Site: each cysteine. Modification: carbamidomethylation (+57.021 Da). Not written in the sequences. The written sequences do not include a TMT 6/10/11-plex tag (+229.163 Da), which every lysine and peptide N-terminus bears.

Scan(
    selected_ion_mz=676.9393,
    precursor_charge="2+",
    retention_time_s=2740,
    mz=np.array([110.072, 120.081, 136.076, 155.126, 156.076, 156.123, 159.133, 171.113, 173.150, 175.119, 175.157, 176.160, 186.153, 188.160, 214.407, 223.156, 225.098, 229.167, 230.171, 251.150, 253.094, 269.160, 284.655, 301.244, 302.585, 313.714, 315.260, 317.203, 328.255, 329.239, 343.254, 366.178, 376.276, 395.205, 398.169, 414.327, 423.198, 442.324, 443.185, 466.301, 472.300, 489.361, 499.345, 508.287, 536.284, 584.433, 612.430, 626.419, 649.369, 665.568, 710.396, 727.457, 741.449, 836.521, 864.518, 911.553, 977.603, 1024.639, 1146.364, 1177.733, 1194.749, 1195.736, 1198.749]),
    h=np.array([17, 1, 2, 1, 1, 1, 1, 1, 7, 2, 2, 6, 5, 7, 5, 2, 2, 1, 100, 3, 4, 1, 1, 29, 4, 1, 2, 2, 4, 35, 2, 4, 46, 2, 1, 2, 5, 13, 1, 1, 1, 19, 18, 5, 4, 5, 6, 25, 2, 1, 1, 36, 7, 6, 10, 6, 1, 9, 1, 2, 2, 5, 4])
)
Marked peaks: 110.072 (Imm-H), 171.113 (int. IG), 223.156 (int. HI-CO), 225.098 (int. DH-CO), 230.171 (cleaved tag), 251.150 (int. HI), 253.094 (int. DH), 301.244 (a1), 329.239 (b1), 366.178 (int. IDH), 376.276 (y1), 414.327 (a2), 423.198 (int. GIDH), 442.324 (b2), 489.361 (y2), 499.345 (b3), 584.433 (a4), 612.430 (b4), 626.419 (y3), 727.457 (b5), 741.449 (y4), 836.521 (y5-H2O), 864.518 (b6), 911.553 (y6), 977.603 (b7), 1024.639 (y7)
Best match: VIGIDHIK
Probability: 0.99
Calculated monoisotopic mass: 1351.8593 Da
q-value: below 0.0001
Protein: Protein-L-isoaspartate(D-aspartate) O-methyltransferase (Pcmt1, P23506)

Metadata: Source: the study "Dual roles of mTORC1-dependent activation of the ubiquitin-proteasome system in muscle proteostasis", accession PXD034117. This one is from Mus musculus. Conditions of this sample: material: skeletal muscle. Proteolysis was carried out with trypsin. What were the spectra measured on? Q Exactive HF.